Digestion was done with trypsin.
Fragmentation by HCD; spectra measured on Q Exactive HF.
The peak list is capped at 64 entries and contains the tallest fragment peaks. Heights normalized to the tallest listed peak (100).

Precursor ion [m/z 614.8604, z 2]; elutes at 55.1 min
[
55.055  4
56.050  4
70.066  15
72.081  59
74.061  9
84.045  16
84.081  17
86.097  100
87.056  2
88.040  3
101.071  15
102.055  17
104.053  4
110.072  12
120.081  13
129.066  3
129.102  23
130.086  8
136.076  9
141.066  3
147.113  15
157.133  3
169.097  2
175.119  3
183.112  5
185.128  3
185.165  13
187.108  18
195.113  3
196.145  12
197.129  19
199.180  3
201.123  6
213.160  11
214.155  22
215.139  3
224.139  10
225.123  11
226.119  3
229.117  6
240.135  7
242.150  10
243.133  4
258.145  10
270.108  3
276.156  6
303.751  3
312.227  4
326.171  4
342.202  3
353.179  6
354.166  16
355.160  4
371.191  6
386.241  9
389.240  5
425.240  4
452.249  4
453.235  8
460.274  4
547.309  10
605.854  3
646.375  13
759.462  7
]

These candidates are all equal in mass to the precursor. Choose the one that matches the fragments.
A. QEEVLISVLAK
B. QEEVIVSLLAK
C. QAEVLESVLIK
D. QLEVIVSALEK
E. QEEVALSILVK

D fits best.

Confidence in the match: very high, 99%
Annotated peaks:
72.081: imm V
84.045: imm E-H2O
84.081: imm K-NH3
86.097: imm L/I
101.071: a1
102.055: imm E
129.102: y1-H2O
130.086: y1-NH3
147.113: y1
157.133: internal AL-CO
169.097: internal VS-H2O
185.128: internal AL
185.165: internal VI-CO
187.108: internal VS
201.123: internal EV-CO
213.160: internal VI
214.155: a2
215.139: internal LE-CO
224.139: b2-H2O
225.123: b2-NH3
229.117: internal EV
242.150: b2
243.133: internal LE
258.145: y2-H2O
276.156: y2
312.227: internal VIV
342.202: internal LEV
353.179: b3-H2O
354.166: b3-NH3
371.191: b3
389.240: y3
452.249: b4-H2O
453.235: b4-NH3
460.274: y4
547.309: y5
605.854: p-H2O²⁺
646.375: y6
759.462: y7